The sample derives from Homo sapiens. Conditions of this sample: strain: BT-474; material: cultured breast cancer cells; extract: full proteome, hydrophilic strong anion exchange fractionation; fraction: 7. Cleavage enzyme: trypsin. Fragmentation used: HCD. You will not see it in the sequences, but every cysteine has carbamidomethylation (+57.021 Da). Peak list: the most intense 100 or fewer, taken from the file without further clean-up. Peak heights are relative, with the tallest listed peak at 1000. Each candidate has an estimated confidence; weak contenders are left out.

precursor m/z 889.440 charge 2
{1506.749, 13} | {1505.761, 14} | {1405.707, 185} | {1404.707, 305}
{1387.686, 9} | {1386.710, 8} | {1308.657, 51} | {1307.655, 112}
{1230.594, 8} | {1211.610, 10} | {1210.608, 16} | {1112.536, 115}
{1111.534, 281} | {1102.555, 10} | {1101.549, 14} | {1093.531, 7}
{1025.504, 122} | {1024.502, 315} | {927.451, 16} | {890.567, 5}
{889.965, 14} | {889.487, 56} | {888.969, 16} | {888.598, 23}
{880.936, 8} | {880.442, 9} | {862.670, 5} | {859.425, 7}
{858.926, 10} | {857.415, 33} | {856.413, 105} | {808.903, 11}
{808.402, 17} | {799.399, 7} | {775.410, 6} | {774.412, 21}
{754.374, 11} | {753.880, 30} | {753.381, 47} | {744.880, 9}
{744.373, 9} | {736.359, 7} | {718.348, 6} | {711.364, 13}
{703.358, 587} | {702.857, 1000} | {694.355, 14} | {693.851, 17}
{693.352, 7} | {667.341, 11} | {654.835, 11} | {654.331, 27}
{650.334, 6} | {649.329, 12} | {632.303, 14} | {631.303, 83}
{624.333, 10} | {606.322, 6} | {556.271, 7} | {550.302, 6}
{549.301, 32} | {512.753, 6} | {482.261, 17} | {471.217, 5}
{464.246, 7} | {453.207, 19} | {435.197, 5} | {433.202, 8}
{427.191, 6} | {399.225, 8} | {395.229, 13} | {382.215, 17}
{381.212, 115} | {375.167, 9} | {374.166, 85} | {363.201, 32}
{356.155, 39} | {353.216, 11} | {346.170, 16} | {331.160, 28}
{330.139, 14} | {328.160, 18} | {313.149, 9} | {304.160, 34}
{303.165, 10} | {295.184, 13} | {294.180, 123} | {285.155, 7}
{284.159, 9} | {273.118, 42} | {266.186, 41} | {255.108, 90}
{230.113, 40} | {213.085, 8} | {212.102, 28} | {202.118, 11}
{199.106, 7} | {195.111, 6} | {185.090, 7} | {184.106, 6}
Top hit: [Carbamyl]-TQTPPVSPAPQPTEER, 99%
Modified residues: carbamylation on the N-terminus; Share of listed intensity explained: 89%; Protein's organism: Homo sapiens; Precursor neutral mass: 1776.865 Da
Peak annotations: 304.160 = y_2 | 433.202 = y_3 | 631.303 = y_5 | 856.413 = y_7 | 927.451 = y_8 | 1024.502 = y_9 | 512.753 = y_9(2+) | 1111.534 = y_10 | 556.271 = y_10(2+) | 1210.608 = y_11 | 1307.655 = y_12 | 654.331 = y_12(2+) | 1404.707 = y_13 | 702.857 = y_13(2+) | 1505.761 = y_14 | 753.381 = y_14(2+) | 273.118 = b_2 | 374.166 = b_3 | 471.217 = b_4 | 667.341 = b_6 | 1093.531 = y_10-18 | 1387.686 = y_13-17 | 693.851 = y_13-18(2+) | 744.373 = y_14-18(2+) | 808.402 = y_15-18(2+) | 255.108 = b_2-18 | 356.155 = b_3-18 | 453.207 = b_4-18 | 649.329 = b_6-18 | 736.359 = b_7-18 | 346.170 = a_3 | 185.090 = int(SP) | 195.111 = int(PP) | 199.106 = int(TP) | 202.118 = int(QT-28) | 212.102 = int(QT-18) | 230.113 = int(QT) | 284.159 = int(PVS) | 294.180 = int(PPV) | 381.212 = int(PPVS) | 395.229 = int(TPPV) | 549.301 = int(PPVSPA) | 295.184 = int(PPV) isotope | 375.167 = b_3 isotope | 382.215 = int(PPVS) isotope | 550.302 = int(PPVSPA) isotope | 632.303 = y_5 isotope | 650.334 = b_6-18 isotope | 654.835 = y_12(2+) isotope | 694.355 = y_13-18(2+) isotope | 703.358 = y_13(2+) isotope | 744.880 = y_14-18(2+) isotope | 753.880 = y_14(2+) isotope | 808.903 = y_15-18(2+) isotope | 857.415 = y_7 isotope | 1025.504 = y_9 isotope | 1112.536 = y_10 isotope | 1211.610 = y_11 isotope | 1308.657 = y_12 isotope | 1405.707 = y_13 isotope